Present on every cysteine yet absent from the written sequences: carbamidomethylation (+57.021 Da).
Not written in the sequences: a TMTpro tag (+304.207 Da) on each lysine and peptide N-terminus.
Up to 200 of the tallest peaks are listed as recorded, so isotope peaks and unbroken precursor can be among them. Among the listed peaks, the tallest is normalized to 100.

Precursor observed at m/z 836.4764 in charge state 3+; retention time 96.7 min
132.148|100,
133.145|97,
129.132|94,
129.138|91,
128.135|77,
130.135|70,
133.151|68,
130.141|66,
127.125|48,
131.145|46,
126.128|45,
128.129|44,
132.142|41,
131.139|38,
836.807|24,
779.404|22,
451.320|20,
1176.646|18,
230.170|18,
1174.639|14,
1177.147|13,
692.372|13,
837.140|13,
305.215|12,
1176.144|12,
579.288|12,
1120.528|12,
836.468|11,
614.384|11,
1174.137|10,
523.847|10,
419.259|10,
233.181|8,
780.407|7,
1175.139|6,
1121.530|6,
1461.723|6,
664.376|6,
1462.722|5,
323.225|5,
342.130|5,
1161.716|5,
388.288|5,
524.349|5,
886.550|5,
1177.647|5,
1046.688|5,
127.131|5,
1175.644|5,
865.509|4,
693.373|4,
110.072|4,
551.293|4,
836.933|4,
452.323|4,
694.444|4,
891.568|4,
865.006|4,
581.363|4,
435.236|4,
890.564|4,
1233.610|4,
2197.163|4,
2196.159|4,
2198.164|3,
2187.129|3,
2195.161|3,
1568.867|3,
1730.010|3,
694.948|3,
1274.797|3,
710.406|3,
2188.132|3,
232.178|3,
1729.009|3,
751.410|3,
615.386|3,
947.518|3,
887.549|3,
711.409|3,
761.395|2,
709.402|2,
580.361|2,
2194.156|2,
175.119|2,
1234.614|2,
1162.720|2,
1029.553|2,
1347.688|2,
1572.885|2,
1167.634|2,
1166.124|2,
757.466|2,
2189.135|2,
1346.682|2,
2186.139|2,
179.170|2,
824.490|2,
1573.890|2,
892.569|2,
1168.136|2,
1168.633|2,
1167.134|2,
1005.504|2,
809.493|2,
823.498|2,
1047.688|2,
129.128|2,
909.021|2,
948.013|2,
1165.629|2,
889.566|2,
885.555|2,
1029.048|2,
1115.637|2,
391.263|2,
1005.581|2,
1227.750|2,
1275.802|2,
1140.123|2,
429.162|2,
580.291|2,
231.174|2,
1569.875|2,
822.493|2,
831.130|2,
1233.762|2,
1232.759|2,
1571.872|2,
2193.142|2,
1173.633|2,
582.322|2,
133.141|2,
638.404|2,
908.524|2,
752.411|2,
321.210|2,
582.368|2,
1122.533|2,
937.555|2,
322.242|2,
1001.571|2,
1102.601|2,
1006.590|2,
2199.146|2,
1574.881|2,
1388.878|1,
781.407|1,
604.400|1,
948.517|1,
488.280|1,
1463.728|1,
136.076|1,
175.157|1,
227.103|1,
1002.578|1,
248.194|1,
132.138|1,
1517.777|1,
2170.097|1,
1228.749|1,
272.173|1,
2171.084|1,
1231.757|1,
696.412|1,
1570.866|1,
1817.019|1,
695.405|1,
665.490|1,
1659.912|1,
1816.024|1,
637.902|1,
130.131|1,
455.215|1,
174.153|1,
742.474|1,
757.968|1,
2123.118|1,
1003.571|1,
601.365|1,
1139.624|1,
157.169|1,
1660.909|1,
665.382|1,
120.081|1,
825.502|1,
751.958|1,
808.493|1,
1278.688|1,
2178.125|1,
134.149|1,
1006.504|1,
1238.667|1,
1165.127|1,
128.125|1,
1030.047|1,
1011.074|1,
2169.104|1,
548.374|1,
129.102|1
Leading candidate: NCLSPEDIIDKYK
Match probability: 0.99
Not ruled out: none close
PTMs: only the fixed ones; Chemical formula: C93[13C]21H186N20[15N]6O33S; Monoisotopic mass: 2506.3923 Da; Precursor mass error: +6.0 ppm; Intensity explained: 80%; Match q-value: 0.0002; Precursor neutral mass: 2506.407 Da; Order not fixed by the main ion series: P5-E6
Fragment ions: 126.128 = reporter ion | 127.125 = reporter ion | 127.131 = reporter ion | 128.125 = reporter ion | 128.129 = reporter ion | 128.135 = reporter ion | 129.128 = reporter ion | 129.132 = reporter ion | 129.138 = reporter ion | 130.131 = reporter ion | 130.135 = reporter ion | 130.141 = reporter ion | 131.139 = reporter ion | 131.145 = reporter ion | 132.138 = reporter ion | 132.142 = reporter ion | 132.148 = reporter ion | 133.141 = reporter ion | 133.145 = reporter ion | 133.151 = reporter ion | 134.149 = reporter ion | 136.076 = Y immonium | 227.103 = internal-PE | 305.215 = cleaved tag | 342.130 = internal-PED | 391.263 = a1 | 419.259 = b1 | 429.162 = internal-SPED | 451.320 = y1 | 452.323 = y1 13C | 455.215 = internal-PEDI | 523.847 = y3^2 | 524.349 = y3^2 13C | 551.293 = a2 | 579.288 = b2 | 580.291 = b2 13C | 581.363 = y4^2 | 614.384 = y2 | 615.386 = y2 13C | 637.902 = y5^2 | 638.404 = y5^2 13C | 664.376 = a3 | 665.382 = a3 13C | 692.372 = b3 | 693.373 = b3 13C | 694.444 = y6^2 | 694.948 = y6^2 13C | 751.410 = a4 | 751.958 = y7^2 | 752.411 = a4 13C | 761.395 = b4-H2O | 779.404 = b4 | 780.407 = b4 13C | 781.407 = b4 13C2 | 824.490 = internal-IDKY | 836.468 = precursor^3 | 836.807 = precursor^3 13C | 837.140 = precursor^3 13C2 | 865.006 = y9^2 | 865.509 = y9^2 13C | 908.524 = y10^2 | 909.021 = y10^2 13C | 947.518 = b11^2 | 948.013 = b11^2 13C | 948.517 = b11^2 13C2 | 1005.504 = b6 | 1006.504 = b6 13C | 1029.048 = b12^2 | 1029.553 = b12^2 13C | 1030.047 = b12^2 13C2 | 1046.688 = y3 | 1047.688 = y3 13C | 1120.528 = b7 | 1121.530 = b7 13C | 1122.533 = b7 13C2 | 1161.716 = y4 | 1162.720 = y4 13C | 1233.610 = b8 | 1234.614 = b8 13C | 1274.797 = y5 | 1275.802 = y5 13C | 1461.723 = b10 | 1462.722 = b10 13C | 1463.728 = b10 13C2 | 1729.009 = y9 | 1730.010 = y9 13C | 1816.024 = y10 | 1817.019 = y10 13C

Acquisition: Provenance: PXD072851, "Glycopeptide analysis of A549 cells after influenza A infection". Sample conditions: organism: Homo sapiens; influenza A virus; strain: A549; material: cells; fraction: F13. Peptides were produced with trypsin as the protease. Peptide fragmentation: HCD.